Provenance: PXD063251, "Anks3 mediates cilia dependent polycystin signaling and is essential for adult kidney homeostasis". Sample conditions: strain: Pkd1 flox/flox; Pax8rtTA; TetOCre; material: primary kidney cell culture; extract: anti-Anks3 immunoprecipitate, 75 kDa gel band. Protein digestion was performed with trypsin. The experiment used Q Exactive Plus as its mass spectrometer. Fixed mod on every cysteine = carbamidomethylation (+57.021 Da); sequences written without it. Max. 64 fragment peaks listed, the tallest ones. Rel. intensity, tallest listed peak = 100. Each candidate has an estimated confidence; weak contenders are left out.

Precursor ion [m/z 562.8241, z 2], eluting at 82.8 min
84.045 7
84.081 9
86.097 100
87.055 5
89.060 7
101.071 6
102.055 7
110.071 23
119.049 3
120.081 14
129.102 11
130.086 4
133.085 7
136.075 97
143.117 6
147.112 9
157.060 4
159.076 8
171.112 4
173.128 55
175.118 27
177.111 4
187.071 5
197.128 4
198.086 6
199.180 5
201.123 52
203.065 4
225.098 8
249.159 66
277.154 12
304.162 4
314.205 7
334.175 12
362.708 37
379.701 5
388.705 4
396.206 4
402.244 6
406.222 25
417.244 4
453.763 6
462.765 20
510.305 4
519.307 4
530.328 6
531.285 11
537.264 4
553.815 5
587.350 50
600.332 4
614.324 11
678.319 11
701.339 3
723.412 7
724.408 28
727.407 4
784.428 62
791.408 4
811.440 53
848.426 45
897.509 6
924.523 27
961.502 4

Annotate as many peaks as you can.
175.118 y1
304.162 y2
417.244 y3
530.328 y4
587.350 y5
724.408 y6
362.708 y6^2+
811.440 y7
406.222 y7^2+
924.523 y8
462.765 y8^2+
519.307 y9^2+
201.123 b2
314.205 b3
453.763 y8-H2O^2+
510.305 y9-H2O^2+
402.244 b8-H2O^2+
173.128 a2
553.815 precursor-H2O^2+
143.117 int(GL-CO)
171.112 int(GL)
225.098 int(SH)
84.045 immonium E-H2O
86.097 immonium L/I
102.055 immonium E
110.071 immonium H

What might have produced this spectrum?
SLLSHGLLER (very strong)
Likely co-fragmented peptide: YLGLM[Oxidation]ENLR (2+), giving b2 277.154, b3 334.175, y4 531.285, y5 678.319, y6 791.408, y7 848.426